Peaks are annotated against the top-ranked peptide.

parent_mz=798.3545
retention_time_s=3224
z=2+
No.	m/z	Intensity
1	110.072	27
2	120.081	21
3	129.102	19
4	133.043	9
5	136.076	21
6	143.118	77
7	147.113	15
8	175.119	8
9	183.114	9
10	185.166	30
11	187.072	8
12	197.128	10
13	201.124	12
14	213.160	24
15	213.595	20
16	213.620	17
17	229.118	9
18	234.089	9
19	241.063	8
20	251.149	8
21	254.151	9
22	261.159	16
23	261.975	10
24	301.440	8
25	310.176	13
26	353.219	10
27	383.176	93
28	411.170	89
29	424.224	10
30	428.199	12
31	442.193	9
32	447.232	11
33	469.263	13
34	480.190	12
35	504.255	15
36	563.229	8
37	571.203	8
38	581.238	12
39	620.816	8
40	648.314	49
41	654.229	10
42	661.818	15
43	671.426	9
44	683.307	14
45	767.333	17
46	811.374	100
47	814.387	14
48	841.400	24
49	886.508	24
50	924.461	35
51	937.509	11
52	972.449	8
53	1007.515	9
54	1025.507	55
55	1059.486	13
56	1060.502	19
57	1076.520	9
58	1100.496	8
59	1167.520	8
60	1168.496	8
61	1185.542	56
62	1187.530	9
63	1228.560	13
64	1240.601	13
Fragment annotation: [(147.113, "y_1+"), (310.176, "y_2+"), (447.232, "y_3+"), (504.255, "y_4+"), (648.314, "y_6+"), (811.374, "y_7+"), (924.461, "y_8+"), (1025.507, "y_9+"), (1185.542, "y_10+"), (241.063, "b_2+"), (411.170, "b_4+"), (571.203, "b_5+"), (129.102, "y_1-H2O+"), (1167.520, "y_10-H2O+"), (1168.496, "y_10-NH3+"), (654.229, "b_6-H2O+"), (767.333, "b_7-H2O+"), (383.176, "a_4+"), (428.199, "internal PGIC[+57.0215]"), (110.072, "immonium H"), (133.043, "immonium C(cam)"), (136.076, "immonium Y")]
Shortlist:
1. C[+39.9949]PGIC[+57.0215]TIYGSGHYK (70%)
2. something unlisted (30%)

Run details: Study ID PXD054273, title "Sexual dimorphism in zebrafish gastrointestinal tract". The specimen is from Danio rerio. Sample details: material: gastrointestinal tract. Digestion protease: trypsin. MS instrument: Q Exactive HF | fragmentation: HCD.